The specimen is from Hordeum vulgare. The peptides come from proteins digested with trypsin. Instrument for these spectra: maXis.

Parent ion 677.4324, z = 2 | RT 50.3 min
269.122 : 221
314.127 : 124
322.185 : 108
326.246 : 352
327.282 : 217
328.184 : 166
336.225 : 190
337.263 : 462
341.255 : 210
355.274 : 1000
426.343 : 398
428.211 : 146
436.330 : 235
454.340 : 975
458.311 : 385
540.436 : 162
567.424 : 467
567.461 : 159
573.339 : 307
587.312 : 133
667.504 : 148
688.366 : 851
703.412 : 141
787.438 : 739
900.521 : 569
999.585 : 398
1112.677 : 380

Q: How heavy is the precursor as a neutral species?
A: It comes to 1352.850 Da, via (m/z − 1.00728) × 2.

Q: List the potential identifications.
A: KLLVLVDDLAVR
Confidence in the match: 99%
Alternatives: none

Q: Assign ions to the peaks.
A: 326.246 (internal-LLV); 327.282 (a3); 337.263 (b3-H2O); 355.274 (b3); 426.343 (a4); 436.330 (b4-H2O); 454.340 (b4); 458.311 (y4); 567.424 (b5); 573.339 (y5); 688.366 (y6); 787.438 (y7); 900.521 (y8); 999.585 (y9); 1112.677 (y10)

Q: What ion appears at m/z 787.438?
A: That's y7 at m/z 787.438, in other words the last 7 residues (VDDLAVR), charge 1+.

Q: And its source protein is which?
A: Dolichyl-diphosphooligosaccharide--protein glycosyltransferase 48 kDa subunit (F2DGR9), residues 33 to 44 (not unique: other genes encoding it, 1).

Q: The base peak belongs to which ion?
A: m/z 355.274 is labelled b3, which refers to the first 3 residues (KLL), charge 1+.

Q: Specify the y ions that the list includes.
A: y4, y5, y6, y7, y8, y9 and y10.